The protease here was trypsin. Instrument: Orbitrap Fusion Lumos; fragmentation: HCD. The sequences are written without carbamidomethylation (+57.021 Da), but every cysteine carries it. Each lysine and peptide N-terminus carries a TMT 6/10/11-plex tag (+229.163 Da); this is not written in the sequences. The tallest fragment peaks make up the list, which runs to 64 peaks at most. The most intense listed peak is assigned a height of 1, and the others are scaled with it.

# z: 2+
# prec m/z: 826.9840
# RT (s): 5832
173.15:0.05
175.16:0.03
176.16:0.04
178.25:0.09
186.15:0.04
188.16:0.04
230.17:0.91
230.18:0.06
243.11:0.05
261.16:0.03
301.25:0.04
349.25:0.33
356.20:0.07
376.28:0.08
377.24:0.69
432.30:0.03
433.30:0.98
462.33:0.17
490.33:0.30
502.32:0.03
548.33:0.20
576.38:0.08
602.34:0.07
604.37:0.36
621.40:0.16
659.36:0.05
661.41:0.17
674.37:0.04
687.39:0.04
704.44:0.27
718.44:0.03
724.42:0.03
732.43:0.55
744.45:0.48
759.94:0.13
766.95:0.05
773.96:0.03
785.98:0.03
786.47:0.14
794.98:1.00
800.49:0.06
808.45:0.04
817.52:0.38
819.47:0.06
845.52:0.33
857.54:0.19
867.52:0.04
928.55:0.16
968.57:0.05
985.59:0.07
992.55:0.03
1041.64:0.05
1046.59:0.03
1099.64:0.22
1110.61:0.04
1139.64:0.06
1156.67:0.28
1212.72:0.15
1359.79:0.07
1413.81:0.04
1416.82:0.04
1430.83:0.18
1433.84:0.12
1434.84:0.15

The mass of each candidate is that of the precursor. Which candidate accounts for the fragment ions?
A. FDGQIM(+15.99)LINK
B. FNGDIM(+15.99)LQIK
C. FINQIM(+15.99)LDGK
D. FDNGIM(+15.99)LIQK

The answer is C. A count of matched b and y ions gives 3 for A, 2 for B, 11 for C and 2 for D.

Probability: 99%
Annotated peaks:
* 376.28 = y1
* 433.30 = y2
* 548.33 = y3
* 661.41 = y4
* 808.45 = y5
* 377.24 = b1
* 490.33 = b2
* 604.37 = b3
* 732.43 = b4
* 845.52 = b5
* 992.55 = b6
* 744.45 = y5-CH4SO
* 857.54 = y6-CH4SO
* 985.59 = y7-CH4SO
* 1099.64 = y8-CH4SO
* 1212.72 = y9-CH4SO
* 928.55 = b6-CH4SO
* 1041.64 = b7-CH4SO
* 1156.67 = b8-CH4SO
* 349.25 = a1
* 462.33 = a2
* 576.38 = a3
* 704.44 = a4
* 817.52 = a5
* 794.98 = prec-CH4SO++
* 356.20 = int. INQ
* 230.17 = tag ion